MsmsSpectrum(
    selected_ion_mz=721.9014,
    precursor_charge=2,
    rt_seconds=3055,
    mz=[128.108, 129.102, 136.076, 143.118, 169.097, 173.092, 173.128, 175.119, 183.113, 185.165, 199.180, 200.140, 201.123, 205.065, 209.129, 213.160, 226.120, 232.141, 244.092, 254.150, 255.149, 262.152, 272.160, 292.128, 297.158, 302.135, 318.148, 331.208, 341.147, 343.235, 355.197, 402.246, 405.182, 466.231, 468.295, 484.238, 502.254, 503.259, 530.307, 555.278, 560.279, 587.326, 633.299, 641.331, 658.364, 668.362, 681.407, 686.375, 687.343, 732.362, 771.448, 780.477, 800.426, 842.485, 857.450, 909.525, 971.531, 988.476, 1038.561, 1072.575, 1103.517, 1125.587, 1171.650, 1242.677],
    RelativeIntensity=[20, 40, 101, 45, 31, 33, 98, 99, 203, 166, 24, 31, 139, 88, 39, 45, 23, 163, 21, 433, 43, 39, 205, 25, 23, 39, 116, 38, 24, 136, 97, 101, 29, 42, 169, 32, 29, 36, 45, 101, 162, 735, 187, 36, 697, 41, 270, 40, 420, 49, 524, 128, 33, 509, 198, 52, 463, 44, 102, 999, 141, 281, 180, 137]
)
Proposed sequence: VTAVTEALAGQAVGR
Chance of being right: 0.99
Modifications: none
Precursor error: -0.4 ppm
Bond coverage: 13 of 14
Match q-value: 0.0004
Neutral mass: 1441.788 Da
Interpreted peaks:
173.09,internal TA
173.13,a2
175.12,y1
183.11,b2-H2O
201.12,b2
232.14,y2
254.15,b3-H2O
272.16,b3
302.14,internal TEA
331.21,y3
402.25,y4
530.31,y5
587.33,y6
641.33,y7-NH3
658.36,y7
771.45,y8
842.49,y9
971.53,y10
1072.58,y11
1171.65,y12
1242.68,y13

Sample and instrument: Digestion enzyme: trypsin. Recorded with HCD fragmentation (instrument: Q Exactive).